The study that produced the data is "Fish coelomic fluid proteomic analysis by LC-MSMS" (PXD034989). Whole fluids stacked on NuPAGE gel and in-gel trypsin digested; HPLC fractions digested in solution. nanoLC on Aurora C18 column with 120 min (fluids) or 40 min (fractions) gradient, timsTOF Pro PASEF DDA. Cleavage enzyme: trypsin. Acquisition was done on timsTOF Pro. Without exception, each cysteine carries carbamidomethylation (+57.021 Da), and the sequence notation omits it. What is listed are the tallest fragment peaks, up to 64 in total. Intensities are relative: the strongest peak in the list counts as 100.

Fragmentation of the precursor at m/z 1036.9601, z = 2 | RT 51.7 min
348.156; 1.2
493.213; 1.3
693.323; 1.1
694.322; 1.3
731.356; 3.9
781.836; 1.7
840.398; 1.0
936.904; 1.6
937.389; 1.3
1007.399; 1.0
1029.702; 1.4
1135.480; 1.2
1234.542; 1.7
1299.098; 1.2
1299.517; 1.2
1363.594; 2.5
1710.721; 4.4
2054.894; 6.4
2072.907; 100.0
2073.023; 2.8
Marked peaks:
2072.907	parent
731.356	y6
781.836	y13^2
936.904	y15^2
693.323	b6-18
Call: TVYFAEEVQCDGQSFHR (60%)